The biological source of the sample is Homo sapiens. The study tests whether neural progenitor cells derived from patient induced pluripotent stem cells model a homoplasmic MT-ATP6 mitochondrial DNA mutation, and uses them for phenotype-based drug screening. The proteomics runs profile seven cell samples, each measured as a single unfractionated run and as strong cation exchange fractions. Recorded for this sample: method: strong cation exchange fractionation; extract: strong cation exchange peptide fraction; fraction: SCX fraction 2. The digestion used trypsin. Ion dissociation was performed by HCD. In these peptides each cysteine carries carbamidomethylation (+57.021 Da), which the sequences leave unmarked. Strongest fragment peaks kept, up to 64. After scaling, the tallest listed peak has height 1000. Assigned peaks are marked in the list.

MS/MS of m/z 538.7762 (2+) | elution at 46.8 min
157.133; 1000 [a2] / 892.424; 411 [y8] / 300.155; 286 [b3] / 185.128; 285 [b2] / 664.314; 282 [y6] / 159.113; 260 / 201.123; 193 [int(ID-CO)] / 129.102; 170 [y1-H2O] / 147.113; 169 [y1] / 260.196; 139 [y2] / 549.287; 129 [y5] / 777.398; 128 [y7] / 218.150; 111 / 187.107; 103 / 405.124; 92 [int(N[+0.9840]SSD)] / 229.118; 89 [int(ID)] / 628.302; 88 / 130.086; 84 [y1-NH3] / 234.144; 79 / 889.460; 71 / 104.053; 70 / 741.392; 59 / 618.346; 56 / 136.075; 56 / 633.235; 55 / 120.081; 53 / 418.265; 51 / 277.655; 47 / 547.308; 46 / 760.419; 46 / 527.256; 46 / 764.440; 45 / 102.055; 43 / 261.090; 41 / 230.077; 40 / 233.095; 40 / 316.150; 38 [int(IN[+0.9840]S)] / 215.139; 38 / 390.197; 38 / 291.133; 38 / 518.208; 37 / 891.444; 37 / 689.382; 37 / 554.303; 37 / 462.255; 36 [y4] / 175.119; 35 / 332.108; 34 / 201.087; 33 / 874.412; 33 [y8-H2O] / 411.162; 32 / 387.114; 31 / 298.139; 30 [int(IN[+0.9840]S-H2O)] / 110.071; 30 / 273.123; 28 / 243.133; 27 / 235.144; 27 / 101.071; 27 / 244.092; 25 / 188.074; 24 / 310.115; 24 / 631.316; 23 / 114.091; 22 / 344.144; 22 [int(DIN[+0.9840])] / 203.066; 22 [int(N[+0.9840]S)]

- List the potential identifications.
  AIDIN[+0.9840]SSDIK (near certain, 99%)

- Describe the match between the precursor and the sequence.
  The calculated m/z is 538.7771, so the error is -1.7 ppm.

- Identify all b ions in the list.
  b2 and b3.